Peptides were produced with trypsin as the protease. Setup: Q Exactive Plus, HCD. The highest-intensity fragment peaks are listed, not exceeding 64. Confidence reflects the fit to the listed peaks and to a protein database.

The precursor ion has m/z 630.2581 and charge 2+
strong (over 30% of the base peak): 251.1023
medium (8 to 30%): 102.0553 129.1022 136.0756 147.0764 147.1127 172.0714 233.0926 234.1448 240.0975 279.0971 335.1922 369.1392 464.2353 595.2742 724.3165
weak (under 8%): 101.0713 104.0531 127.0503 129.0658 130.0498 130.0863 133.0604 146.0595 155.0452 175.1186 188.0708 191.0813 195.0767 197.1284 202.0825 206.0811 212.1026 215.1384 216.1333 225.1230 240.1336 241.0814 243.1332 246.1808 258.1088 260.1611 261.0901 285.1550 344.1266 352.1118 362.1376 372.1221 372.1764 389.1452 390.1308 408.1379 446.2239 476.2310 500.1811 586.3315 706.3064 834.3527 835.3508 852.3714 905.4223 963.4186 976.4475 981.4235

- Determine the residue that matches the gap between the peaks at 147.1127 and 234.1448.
  Subtraction gives 87.0321, which matches the residue mass of serine (S) (87.0320).

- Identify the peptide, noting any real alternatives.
  DYEQEMETSK (confidence 99%)

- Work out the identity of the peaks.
  251.1023 [a2+], 136.0756 [Y immonium], 335.1922 [y3+], 279.0971 [b2+], 234.1448 [y2+], 240.0975 [int. EQ-H2O], 595.2742 [y5+], 147.1127 [y1+], 129.1022 [y1-H2O+], 102.0553 [E immonium], 724.3165 [y6+], 464.2353 [y4+], 835.3508 [y7-NH3+], 261.0901 [b2-H2O+], 258.1088 [int. EQ], 446.2239 [y4-H2O+], 981.4235 [y8+], 130.0863 [y1-NH3+], 852.3714 [y7+], 706.3064 [y6-H2O+], 104.0531 [M immonium], 216.1333 [y2-H2O+], 101.0713 [Q immonium], 390.1308 [b3-H2O+], 408.1379 [b3+], 344.1266 [int. MET-H2O], 389.1452 [int. QEM], 362.1376 [int. MET]

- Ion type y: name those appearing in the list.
  y1, y2, y3, y4, y5, y6, y7 and y8.

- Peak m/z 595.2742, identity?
  The signal at m/z 595.2742 corresponds to y5+, namely the last 5 residues (METSK), charge 1+.

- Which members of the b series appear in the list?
  b2 and b3.

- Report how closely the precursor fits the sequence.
  The deviation from the calculated m/z of 630.2585 is -0.6 ppm.